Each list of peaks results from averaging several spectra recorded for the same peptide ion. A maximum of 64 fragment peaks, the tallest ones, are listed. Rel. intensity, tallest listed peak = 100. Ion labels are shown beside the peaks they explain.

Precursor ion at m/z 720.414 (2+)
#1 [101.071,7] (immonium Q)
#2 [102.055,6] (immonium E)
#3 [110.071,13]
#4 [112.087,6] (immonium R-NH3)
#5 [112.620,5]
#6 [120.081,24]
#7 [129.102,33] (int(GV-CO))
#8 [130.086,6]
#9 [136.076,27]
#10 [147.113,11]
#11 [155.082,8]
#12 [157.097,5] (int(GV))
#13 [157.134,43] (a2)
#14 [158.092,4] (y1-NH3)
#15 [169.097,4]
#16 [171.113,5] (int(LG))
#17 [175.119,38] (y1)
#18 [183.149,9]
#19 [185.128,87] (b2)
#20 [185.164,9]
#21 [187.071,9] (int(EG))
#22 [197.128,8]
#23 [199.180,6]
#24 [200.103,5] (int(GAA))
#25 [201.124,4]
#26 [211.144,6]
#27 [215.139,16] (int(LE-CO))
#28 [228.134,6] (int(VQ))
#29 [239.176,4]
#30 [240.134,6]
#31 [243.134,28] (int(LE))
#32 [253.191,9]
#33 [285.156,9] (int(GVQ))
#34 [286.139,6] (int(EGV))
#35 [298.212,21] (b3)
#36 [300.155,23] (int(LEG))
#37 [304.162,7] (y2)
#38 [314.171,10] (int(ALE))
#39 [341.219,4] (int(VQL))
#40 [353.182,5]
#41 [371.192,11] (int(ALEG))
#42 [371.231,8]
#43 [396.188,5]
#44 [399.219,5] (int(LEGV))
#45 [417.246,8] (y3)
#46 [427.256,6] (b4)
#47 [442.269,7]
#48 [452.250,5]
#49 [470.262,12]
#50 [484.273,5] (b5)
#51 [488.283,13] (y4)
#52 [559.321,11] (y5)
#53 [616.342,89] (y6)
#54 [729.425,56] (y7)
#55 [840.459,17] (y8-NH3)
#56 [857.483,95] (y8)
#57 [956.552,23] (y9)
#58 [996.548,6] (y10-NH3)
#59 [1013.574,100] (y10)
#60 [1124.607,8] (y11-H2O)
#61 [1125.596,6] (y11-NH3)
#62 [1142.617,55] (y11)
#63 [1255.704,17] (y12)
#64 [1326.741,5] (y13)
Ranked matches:
* LALEGVQLGAALER	0.99
Formula: C63H110N18O20
Cleavages seen: 13 of 13
Protein match: 4-hydroxy-tetrahydrodipicolinate reductase (dapB, P04036)
Species: Escherichia coli

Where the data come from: Sampled organism(s): Escherichia coli. Fragmented using HCD.